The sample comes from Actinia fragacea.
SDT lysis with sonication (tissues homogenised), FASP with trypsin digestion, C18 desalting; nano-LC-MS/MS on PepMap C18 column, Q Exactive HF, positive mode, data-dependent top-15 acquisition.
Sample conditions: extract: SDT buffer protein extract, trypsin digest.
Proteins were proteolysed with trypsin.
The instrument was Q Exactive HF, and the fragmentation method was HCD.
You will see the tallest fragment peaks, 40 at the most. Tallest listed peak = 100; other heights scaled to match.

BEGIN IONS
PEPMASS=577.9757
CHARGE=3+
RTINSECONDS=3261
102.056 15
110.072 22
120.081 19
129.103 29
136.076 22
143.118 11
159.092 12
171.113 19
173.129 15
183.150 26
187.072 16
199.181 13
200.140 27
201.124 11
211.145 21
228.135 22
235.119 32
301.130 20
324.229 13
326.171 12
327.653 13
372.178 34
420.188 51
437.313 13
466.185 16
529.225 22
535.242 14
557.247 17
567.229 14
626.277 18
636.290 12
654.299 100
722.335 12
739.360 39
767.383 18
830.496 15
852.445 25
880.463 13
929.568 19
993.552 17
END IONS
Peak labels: y5 (654.299), y3 (420.188), b7 (739.360), PHH internal (372.178), PH internal (235.119), PI-CO internal (183.150), b8 (852.445), b5 (529.225), immonium H (110.072), immonium Y (136.076), PI internal (211.145), HY internal (301.130), b2 (171.113), b6 (626.277), y6 (767.383), y4 (557.247), y8 (993.552), y1-H2O (102.056), PHHY internal (535.242), y7 (880.463), PIL internal (324.229), y5++ (327.653), PILL internal (437.313), y5-H2O (636.290), DPI internal (326.171), b7-NH3 (722.335), a2 (143.118)
Possible identities:
1. IGNEDPILLIPHHYT (very strong, 99%)
Modifications: none
Share of listed intensity explained: 74%
Bonds covered: 9 of 14
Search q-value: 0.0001
Protein match: heme oxygenase (biliverdin-producing) (LOC116298139, A0A6P8I4I4)
Residues: 347-361
Order not fixed by the main ion series: I1-G2, N3-D5, H13-T15